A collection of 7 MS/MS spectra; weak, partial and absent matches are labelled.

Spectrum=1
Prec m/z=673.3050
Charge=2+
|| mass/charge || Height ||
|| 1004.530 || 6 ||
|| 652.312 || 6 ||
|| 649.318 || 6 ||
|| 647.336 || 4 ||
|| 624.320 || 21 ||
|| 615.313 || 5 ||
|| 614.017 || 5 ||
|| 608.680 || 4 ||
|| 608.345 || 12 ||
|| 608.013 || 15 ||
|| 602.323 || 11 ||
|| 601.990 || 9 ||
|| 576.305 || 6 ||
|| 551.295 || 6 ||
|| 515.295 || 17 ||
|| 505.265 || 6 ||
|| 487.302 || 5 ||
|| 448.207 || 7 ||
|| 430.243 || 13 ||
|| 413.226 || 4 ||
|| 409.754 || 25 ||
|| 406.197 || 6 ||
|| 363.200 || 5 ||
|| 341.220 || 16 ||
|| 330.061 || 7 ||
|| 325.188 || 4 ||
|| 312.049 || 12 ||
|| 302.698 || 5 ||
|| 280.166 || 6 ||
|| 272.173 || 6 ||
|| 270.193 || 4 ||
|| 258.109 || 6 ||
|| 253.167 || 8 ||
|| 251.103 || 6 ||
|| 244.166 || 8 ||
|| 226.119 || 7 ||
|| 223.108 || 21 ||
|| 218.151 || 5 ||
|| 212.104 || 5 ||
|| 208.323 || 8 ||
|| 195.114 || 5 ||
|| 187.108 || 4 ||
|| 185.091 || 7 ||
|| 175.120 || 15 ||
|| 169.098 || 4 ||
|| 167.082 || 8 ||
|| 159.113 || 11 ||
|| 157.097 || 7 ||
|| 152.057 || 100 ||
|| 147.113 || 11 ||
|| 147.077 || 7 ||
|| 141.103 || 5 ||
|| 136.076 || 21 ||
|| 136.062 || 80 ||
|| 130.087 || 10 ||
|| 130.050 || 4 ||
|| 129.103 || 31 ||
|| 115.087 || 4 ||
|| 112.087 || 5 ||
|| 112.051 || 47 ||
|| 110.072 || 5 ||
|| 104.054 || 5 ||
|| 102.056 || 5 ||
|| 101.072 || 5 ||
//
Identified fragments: 147.113: y1; 218.151: y2; 505.265: y5; 576.305: y6; 647.336: y7; 129.103: y1-H2O; 130.087: y1-NH3; 185.091: b2-H3PO4; 624.320: parent-H3PO4 2+
Putative peptide: TT(+79.97)DSTLAATADAK (unlikely) or TTDS(+79.97)TLAATADAK (unlikely) or TTDST(+79.97)LAATADAK (unlikely) or T(+79.97)TDSTLAATADAK (unlikely)
Too few site-determining ions to place the modification firmly.

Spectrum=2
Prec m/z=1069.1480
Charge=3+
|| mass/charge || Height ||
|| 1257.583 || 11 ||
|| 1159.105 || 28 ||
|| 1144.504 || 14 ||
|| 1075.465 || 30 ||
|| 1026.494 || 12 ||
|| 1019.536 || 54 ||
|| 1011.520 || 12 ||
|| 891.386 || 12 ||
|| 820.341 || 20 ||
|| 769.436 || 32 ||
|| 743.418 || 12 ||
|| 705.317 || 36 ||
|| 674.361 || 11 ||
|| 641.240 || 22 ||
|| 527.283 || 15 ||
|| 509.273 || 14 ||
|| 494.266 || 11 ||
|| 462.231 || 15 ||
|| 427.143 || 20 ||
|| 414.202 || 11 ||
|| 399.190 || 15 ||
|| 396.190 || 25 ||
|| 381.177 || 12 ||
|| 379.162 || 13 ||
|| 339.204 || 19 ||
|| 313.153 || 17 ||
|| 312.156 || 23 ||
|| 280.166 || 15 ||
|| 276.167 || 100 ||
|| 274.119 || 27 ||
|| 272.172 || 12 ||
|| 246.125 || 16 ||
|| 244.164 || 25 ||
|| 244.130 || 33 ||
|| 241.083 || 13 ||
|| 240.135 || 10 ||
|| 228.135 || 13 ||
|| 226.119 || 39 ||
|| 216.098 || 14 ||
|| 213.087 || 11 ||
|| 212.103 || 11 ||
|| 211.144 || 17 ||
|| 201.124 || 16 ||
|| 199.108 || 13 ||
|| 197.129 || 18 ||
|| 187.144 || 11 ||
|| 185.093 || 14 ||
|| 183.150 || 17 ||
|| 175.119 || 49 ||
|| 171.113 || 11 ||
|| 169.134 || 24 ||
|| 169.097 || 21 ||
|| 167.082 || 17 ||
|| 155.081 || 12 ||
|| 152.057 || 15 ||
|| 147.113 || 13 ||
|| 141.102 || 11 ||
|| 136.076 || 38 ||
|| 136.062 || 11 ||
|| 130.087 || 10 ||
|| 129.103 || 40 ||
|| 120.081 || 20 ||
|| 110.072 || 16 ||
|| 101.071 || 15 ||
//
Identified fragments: 175.119: y1; 276.167: y2; 462.231: y4; 705.317: y7; 820.341: y8; 891.386: y9; 1075.465: y11; 244.130: b3; 1257.583: y13-H3PO4; 226.119: b3-H2O; 339.204: b4-H2O; 527.283: b6-H2O; 101.071: imm Q; 136.076: imm Y
Putative peptide: AATISTPLSASNGLDYASQLS(+79.97)PSADGADADTR selected as M+2 (likely)

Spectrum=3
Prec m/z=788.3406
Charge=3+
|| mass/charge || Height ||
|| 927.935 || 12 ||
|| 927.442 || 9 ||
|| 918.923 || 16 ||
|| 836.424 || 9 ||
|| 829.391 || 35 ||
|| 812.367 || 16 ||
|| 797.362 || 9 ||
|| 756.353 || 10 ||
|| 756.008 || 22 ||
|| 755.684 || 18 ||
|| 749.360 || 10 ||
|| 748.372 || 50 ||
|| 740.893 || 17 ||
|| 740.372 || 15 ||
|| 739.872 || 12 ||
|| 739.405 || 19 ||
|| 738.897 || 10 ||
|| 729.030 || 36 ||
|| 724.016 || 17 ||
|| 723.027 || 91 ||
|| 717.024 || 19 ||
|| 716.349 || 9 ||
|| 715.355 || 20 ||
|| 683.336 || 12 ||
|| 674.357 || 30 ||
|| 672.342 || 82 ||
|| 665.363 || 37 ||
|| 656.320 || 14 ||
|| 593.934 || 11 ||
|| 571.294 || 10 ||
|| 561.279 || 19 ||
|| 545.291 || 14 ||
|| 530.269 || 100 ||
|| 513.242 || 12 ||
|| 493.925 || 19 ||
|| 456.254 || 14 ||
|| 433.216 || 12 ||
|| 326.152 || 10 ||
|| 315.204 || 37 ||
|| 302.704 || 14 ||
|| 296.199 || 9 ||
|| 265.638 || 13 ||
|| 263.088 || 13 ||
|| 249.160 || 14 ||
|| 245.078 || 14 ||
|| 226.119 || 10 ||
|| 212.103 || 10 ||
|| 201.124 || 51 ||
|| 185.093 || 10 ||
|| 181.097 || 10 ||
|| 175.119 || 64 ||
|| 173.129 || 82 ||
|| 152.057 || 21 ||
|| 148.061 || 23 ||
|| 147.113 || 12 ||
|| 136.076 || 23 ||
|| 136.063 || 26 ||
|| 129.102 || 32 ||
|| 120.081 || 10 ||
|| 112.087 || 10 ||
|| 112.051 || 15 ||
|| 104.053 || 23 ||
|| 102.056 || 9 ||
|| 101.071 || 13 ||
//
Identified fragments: 175.119: y1; 433.216: y4; 530.269: y5; 265.638: y5 2+; 715.355: y7; 829.391: y8; 513.242: y5-NH3; 812.367: y8-NH3; 249.160: a2; 101.071: imm Q; 104.053: imm M; 112.087: imm R-NH3; 136.076: imm Y
Putative peptide: LYDGVSPSTSMDS(+79.97)INGQPSGNR selected as M+1 (unlikely) or LYDGVS(+79.97)PSTSMDSINGQPSGNR selected as M+1 (unlikely) or LYDGVSPSTS(+79.97)MDSINGQPSGNR selected as M+1 (unlikely)
Too few site-determining ions to place the modification firmly.

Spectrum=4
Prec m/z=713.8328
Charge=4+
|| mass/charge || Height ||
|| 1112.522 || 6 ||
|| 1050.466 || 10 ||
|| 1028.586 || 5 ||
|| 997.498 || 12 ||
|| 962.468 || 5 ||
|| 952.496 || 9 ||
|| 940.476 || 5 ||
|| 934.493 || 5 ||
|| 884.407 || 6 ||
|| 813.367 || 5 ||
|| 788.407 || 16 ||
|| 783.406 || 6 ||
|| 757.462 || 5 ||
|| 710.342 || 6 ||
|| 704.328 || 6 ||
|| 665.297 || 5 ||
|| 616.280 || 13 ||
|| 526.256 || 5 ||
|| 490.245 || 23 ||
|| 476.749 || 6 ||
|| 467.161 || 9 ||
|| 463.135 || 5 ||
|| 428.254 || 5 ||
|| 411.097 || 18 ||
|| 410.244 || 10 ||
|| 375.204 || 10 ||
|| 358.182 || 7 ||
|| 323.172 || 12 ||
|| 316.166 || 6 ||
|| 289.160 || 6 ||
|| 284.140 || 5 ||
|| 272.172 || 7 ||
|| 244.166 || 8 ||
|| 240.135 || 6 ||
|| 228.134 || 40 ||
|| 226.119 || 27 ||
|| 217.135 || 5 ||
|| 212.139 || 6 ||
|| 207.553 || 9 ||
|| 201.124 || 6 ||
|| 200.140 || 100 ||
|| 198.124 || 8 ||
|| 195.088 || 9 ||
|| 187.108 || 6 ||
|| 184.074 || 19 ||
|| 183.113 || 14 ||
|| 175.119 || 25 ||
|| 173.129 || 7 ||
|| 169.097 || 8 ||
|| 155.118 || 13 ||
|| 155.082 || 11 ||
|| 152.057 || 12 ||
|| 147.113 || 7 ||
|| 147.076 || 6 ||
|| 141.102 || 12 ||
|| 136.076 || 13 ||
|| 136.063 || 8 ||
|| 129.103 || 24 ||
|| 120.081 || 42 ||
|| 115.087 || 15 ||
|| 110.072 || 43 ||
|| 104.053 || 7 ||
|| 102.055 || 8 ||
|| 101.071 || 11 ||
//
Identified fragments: 175.119: y1; 490.245: y4; 358.182: y6 2+; 940.476: y9; 997.498: y10; 1112.522: y11; 228.134: b2; 526.256: b10 2+; 962.468: b9-H2O; 200.140: a2; 226.119: int(PGA); 323.172: int(PQP); 101.071: imm Q; 102.055: imm E; 104.053: imm M; 110.072: imm H
Putative peptide: NISDTQLAHAAS(+79.97)AHELDGPGAPQPSMR selected as M+1 (unlikely) or NISDT(+79.97)QLAHAASAHELDGPGAPQPSMR selected as M+1 (unlikely) or NIS(+79.97)DTQLAHAASAHELDGPGAPQPSMR selected as M+1 (unlikely)
Too few site-determining ions to place the modification firmly.

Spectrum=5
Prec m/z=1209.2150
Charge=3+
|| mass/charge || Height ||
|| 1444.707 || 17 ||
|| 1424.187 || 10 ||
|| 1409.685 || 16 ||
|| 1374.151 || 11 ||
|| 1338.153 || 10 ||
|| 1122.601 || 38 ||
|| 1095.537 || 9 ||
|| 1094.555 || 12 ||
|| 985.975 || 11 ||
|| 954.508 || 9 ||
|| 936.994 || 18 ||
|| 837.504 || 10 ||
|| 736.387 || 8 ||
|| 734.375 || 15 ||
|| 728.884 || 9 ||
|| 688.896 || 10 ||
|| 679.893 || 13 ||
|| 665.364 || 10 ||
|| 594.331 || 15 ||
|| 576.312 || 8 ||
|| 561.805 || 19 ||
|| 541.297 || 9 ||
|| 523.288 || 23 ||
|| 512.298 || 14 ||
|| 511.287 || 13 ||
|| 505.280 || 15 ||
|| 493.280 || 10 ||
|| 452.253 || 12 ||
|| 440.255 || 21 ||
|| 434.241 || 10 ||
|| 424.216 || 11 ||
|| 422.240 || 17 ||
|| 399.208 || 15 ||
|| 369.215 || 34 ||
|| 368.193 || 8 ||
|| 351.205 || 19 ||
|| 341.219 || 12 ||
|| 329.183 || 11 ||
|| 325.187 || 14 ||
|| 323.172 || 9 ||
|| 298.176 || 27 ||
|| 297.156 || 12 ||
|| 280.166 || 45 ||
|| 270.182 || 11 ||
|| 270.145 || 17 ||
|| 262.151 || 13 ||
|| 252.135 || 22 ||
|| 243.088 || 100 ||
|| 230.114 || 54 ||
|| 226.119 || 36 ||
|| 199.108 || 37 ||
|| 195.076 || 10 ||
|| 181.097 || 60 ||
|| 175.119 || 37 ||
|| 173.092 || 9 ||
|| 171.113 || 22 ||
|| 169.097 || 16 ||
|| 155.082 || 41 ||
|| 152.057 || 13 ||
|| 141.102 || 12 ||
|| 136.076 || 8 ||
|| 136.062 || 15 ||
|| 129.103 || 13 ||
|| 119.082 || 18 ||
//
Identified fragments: 175.119: y1; 173.092: b2; 541.297: b6; 954.508: b11; 837.504: y7-H3PO4; 728.884: y12-H3PO4 2+; 985.975: y17-H3PO4 2+; 155.082: b2-H2O; 226.119: b3-H2O; 323.172: b4-H2O; 424.216: b5-H2O; 523.288: b6-H2O; 594.331: b7-H2O; 665.364: b8-H2O; 736.387: b9-H2O; 252.135: int(TAP-H2O); 270.145: int(TAP); 280.166: int(PTV-H2O); 298.176: int(PTV); 325.187: int(PVQ); 369.215: int(APTV); 511.287: int(PTVAAA)
Putative peptide: ATAPTVAAAAEATDEADAEQADARPQS(+79.97)PVQS(+79.97)IRR selected as M+1 (possible)

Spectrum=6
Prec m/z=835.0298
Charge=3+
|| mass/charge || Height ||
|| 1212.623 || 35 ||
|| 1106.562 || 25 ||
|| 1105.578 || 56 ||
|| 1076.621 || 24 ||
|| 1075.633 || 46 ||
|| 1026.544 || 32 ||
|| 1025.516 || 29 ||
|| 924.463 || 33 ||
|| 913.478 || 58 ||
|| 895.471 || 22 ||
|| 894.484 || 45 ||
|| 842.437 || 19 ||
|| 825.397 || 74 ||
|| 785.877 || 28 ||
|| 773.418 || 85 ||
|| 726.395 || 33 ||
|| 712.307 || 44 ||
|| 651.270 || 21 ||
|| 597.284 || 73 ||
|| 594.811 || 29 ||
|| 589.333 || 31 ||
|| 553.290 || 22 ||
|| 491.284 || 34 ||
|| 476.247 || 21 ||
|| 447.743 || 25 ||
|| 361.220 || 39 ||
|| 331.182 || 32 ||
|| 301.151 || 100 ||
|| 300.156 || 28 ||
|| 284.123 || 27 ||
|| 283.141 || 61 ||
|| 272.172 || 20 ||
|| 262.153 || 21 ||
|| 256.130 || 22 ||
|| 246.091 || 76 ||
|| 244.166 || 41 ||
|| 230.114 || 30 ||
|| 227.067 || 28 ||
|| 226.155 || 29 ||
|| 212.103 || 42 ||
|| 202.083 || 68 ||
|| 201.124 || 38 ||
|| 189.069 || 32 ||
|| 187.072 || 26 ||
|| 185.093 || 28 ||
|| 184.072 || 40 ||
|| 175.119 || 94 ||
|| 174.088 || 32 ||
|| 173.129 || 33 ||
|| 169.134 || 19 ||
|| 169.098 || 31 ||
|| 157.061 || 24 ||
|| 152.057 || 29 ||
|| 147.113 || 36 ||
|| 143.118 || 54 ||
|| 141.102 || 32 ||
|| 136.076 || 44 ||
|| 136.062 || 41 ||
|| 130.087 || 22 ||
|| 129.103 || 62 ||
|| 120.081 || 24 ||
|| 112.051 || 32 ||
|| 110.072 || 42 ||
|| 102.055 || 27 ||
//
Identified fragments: 175.119: y1; 262.153: y2; 361.220: y3; 476.247: y4; 589.333: y5; 726.395: y6; 894.484: y8; 447.743: y8 2+; 1105.578: y10; 553.290: y10 2+; 202.083: b2; 301.151: b3; 230.114: y4-NH3 2+; 594.811: y11-H3PO4 2+; 184.072: b2-H2O; 283.141: b3-H2O; 284.123: b3-NH3; 174.088: a2; 110.072: imm H; 136.076: imm Y
Putative peptide: NSVLSNYSS(+79.97)PST(+79.97)PNPAHLDVSR selected as M+1 (possible) or NSVLSNYS(+79.97)SPST(+79.97)PNPAHLDVSR selected as M+1 (unlikely) or NSVLS(+79.97)NYSSPST(+79.97)PNPAHLDVSR selected as M+1 (unlikely) or NSVLSNYSSPS(+79.97)T(+79.97)PNPAHLDVSR selected as M+1 (unlikely)
Too few site-determining ions to place the modification firmly.

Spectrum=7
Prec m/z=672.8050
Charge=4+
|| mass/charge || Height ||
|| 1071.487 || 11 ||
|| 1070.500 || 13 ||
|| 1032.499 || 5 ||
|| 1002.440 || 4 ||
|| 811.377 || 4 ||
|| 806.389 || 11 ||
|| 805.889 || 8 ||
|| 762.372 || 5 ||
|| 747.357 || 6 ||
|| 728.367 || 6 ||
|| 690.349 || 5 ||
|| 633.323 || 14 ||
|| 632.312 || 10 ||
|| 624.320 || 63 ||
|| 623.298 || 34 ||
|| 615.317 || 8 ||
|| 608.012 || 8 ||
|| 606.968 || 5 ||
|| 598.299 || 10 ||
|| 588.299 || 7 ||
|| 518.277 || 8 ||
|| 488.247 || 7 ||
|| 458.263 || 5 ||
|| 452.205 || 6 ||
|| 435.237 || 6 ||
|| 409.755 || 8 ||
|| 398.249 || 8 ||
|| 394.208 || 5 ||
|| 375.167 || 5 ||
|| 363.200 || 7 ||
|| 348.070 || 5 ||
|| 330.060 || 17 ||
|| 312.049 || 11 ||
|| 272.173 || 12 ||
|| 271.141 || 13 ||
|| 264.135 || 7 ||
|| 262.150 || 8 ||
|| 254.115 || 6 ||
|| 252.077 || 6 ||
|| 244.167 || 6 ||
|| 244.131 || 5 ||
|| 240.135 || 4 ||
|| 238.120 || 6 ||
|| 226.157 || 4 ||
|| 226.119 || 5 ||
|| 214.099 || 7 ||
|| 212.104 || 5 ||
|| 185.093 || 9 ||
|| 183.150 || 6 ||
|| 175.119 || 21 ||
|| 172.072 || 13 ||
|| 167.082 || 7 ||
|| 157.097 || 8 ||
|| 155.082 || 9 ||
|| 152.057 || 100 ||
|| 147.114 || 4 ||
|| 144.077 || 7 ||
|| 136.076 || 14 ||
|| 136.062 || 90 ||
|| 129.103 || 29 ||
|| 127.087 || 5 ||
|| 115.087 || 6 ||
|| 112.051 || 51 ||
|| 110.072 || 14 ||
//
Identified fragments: 175.119: y1; 262.150: y2; 632.312: y6; 172.072: b2; 271.141: b3; 1070.500: y11-H3PO4; 254.115: b3-NH3; 144.077: a2; 136.076: imm Y
Putative peptide: NGVSPTTGANYTEKVPS(+79.97)NGTNGAQSR selected as M+1 (unlikely) or NGVS(+79.97)PTTGANYTEKVPSNGTNGAQSR selected as M+1 (unlikely) or NGVSPTTGANY(+79.97)TEKVPSNGTNGAQSR selected as M+1 (unlikely) or NGVSPTTGANYTEKVPSNGT(+79.97)NGAQSR selected as M+1 (unlikely)
Too few site-determining ions to place the modification firmly.

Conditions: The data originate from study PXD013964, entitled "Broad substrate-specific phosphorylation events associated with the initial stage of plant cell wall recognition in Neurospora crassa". The specimen is from Neurospora crassa. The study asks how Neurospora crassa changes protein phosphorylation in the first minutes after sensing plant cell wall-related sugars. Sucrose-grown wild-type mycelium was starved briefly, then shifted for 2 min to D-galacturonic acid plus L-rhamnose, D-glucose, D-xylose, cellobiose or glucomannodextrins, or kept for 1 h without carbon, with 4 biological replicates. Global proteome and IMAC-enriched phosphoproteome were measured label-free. The protease used was trypsin. The instrument in this experiment was Q Exactive.